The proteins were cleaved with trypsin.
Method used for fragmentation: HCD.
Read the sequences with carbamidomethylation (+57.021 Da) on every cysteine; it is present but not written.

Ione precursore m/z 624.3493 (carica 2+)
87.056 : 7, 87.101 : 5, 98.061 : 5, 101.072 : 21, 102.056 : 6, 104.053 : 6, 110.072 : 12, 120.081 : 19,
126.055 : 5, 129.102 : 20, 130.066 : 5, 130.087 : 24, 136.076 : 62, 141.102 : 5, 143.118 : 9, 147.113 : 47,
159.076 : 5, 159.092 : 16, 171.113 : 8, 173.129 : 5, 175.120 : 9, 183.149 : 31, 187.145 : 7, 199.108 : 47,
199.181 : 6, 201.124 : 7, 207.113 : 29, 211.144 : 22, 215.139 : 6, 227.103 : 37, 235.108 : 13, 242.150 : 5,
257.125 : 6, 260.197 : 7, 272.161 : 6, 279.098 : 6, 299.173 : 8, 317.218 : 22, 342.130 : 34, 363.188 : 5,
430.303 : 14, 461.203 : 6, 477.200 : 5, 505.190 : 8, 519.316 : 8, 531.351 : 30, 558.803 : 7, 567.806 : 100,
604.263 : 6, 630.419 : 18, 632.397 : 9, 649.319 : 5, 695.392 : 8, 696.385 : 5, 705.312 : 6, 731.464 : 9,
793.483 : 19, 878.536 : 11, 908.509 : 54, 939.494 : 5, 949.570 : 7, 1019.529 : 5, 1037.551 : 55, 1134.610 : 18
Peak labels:
| m/z | ion |
|---|---|
| 147.11 | y1 +K |
| 260.20 | y2 +I |
| 317.22 | y3 +G |
| 430.30 | y4 +L |
| 531.35 | y5 +T |
| 630.42 | y6 +V |
| 793.48 | y7 +Y |
| 908.51 | y8 +D |
| 1037.55 | y9 +E |
| 1134.61 | y10 +P |
| 567.81 | y10^2 |
| 211.14 | b2 +LP |
| 129.10 | y1-18 |
| 130.09 | y1-17 |
| 558.80 | y10-18^2 |
| 183.15 | a2 |
| 173.13 | internal VT-28 |
| 187.15 | internal TL-28 |
| 199.11 | internal PE-28 |
| 201.12 | internal VT |
| 215.14 | internal TL |
| 227.10 | internal PE |
| 272.16 | internal TLG |
| 279.10 | internal DY |
| 342.13 | internal PED |
| 505.19 | internal PEDY |
| 604.26 | internal PEDYV |
| 705.31 | internal PEDYVT |
| 102.06 | E immonium |
| 136.08 | Y immonium |
Possible peptides: {"LPEDYVTLGIK": 0.99}
Chemical formula: C58H94N12O18
Error: +2.5 ppm
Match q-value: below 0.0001
Residues whose order the peaks leave open: none
Looks chimeric with: IGQAFVIATSLK, 2+, precursor 624.37. Ions: b2 171.11, b3 299.17, y5 519.32, y6 632.40, y7 731.46, y8 878.54, y9 949.57